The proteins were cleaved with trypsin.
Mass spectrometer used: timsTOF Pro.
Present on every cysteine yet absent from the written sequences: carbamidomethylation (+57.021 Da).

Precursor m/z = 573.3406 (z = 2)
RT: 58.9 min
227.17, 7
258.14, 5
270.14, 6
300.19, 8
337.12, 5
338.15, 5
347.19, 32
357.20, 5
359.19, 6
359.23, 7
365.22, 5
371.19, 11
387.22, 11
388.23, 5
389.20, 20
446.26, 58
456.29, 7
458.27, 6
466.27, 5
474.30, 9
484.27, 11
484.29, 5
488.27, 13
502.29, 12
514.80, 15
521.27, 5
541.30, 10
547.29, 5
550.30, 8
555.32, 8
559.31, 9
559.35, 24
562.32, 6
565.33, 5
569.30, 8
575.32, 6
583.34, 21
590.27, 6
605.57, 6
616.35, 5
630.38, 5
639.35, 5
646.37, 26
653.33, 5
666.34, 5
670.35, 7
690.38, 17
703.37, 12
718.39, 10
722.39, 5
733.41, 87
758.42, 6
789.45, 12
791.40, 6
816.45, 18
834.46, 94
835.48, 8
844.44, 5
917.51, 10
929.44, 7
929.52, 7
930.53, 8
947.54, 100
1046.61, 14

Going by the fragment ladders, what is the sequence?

Precursor m/z 573.3406, charge 2+, neutral mass 1144.667 Da.

y-ion series, C-terminus onward, starting at 19.018 (water plus a proton):
y(n) 347.19: +328.17 = a gap of unknown composition
y(n) 446.26: +99.07 = V
y(n) 559.35: +113.09 = L/I
y(n) 646.37: +87.02 = S
y(n) 733.41: +87.04 = S
y(n) 834.46: +101.05 = T
y(n) 947.54: +113.08 = L/I
y(n) 1046.61: +99.07 = V
The whole peptide (MH+) lies 99.06 above the last y ion, matching V

That gives VVLTSSLV(328.17 Da); these steps do not settle the rest. Any L could be I.

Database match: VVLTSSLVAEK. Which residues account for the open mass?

AEK weighs 328.175, for the gap of 328.17.
Calculated mass 1144.670 Da; observed 1144.667 Da.

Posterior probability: 99%
Assignments:
947.54	y9
834.46	y8
733.41	y7
446.26	y4
347.19	y3
646.37	y6
559.35	y5
816.45	y8-18
514.80	y10-18^2+
1046.61	y10
387.22	internal SSLV
930.53	y9-18 13C
300.19	internal SLV
929.52	y9-18
258.14	y2-18